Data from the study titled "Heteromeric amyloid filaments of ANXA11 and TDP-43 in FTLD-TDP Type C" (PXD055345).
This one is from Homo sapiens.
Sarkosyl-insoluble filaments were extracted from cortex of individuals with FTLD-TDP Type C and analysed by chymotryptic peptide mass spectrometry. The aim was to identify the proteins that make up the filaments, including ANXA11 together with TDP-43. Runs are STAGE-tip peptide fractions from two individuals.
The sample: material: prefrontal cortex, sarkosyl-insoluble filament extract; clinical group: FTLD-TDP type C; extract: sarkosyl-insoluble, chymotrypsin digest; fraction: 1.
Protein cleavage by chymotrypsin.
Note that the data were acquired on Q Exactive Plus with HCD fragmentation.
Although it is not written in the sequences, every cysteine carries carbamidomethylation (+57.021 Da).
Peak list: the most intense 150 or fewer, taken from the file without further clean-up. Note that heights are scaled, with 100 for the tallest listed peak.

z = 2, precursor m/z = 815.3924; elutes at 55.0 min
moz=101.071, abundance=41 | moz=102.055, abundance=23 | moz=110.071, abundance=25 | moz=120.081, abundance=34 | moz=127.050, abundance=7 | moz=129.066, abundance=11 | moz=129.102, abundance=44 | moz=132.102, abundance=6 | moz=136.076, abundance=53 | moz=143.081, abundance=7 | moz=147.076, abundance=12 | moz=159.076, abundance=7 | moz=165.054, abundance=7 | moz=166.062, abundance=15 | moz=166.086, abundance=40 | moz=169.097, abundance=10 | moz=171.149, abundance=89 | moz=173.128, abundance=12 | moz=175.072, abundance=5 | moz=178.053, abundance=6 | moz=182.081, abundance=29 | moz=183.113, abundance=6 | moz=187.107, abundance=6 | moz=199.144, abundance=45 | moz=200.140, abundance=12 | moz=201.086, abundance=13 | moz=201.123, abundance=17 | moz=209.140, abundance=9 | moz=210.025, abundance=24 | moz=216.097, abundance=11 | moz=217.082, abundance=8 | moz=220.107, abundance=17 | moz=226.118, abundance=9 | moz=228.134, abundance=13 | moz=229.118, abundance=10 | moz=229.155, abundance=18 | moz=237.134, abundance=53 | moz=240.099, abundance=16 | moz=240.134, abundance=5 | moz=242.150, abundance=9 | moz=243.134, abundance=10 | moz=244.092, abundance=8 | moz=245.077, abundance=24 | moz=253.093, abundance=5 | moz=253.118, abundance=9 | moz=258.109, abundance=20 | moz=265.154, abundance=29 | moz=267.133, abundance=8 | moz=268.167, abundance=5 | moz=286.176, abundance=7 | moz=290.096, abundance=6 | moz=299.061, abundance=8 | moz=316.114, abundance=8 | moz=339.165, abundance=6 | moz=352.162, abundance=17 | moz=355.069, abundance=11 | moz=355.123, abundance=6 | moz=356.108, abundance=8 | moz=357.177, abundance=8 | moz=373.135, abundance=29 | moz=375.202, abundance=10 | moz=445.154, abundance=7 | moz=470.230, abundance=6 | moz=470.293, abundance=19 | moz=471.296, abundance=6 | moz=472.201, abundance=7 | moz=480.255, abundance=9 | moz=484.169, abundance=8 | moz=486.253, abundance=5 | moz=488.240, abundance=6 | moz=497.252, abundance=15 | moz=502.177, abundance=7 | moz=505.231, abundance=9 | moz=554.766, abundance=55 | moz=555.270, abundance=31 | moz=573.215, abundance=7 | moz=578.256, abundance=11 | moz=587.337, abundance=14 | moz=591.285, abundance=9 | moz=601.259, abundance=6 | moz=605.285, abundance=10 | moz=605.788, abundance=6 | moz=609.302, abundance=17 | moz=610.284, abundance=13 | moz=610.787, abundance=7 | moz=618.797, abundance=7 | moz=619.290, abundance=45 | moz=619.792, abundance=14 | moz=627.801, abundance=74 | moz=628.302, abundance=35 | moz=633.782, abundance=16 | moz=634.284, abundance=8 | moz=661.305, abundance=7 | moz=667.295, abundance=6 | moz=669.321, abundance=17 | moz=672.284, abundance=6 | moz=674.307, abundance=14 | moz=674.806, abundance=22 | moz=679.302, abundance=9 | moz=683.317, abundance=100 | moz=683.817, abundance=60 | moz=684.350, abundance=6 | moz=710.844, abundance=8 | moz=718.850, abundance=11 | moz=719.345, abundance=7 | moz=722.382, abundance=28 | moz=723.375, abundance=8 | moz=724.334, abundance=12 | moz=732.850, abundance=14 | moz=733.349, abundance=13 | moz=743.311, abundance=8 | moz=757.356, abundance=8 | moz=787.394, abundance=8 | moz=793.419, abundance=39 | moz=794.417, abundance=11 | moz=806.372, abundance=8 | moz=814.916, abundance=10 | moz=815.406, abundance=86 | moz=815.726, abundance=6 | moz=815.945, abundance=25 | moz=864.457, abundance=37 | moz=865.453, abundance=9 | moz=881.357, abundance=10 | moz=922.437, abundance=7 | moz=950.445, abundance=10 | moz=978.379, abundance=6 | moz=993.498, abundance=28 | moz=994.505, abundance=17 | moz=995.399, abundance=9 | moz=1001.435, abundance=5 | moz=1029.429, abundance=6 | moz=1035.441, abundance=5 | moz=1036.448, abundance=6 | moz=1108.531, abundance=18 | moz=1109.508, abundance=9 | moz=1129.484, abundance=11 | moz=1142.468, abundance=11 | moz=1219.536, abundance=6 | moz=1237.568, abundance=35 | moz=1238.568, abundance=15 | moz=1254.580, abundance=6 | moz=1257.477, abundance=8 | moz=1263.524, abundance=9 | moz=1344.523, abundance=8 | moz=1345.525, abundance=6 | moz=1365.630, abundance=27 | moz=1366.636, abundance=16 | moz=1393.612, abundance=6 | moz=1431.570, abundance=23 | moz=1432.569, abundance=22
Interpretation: VHDKELAAEDEQVF
Posterior probability: 0.99
Alternatives: none close
Mods: none; Calculated monoisotopic mass: 1628.7682 Da; Mass error: +1.2 ppm; Share of listed intensity explained: 50%; Taxon: Homo sapiens; Precursor neutral mass: 1628.770 Da
Fragment annotation: imm. Q at 101.071, imm. E at 102.055, imm. H at 110.071, imm. F at 120.081, int(AA) at 143.081, y1 at 166.086, int(QV-CO) at 200.140, int(AE) at 201.086, a2 at 209.140, int(ED-CO) at 217.082, int(QV) at 228.134, b2 at 237.134, int(EQ-H2O) at 240.099, int(EL) at 243.134, int(ED) at 245.077, int(HD) at 253.093, int(EQ) at 258.109, y2 at 265.154, int(AED) at 316.114, int(EQV-H2O) at 339.165, b3 at 352.162, int(DEQ-H2O) at 355.123, int(EQV) at 357.177, int(DEQ) at 373.135, y3-H2O at 375.202, int(AEDE) at 445.154, int(DEQV) at 472.201, b4 at 480.255, int(DKEL) at 486.253, b9²⁺ at 497.252, int(EDEQ) at 502.177, y4-NH3 at 505.231, b10²⁺ at 554.766, b10²⁺ iso1 at 555.270, b5-H2O at 591.285, b5 at 609.302, b11-H2O²⁺ at 610.284, b11-H2O²⁺ iso1 at 610.787, b11²⁺ at 619.290, b11²⁺ iso1 at 619.792, b12-H2O²⁺ at 674.307, b12-NH3²⁺ at 674.806, b12²⁺ at 683.317, b12²⁺ iso1 at 683.817, b6 at 722.382, b13-NH3²⁺ at 724.334, b13²⁺ at 732.850, b13²⁺ iso1 at 733.349, b7 at 793.419, b7 iso1 at 794.417, b8 at 864.457, b8 iso1 at 865.453, b9 at 993.498, b9 iso1 at 994.505, b10 at 1108.531, b11 at 1237.568, b11 iso1 at 1238.568, b12 at 1365.630, b12 iso1 at 1366.636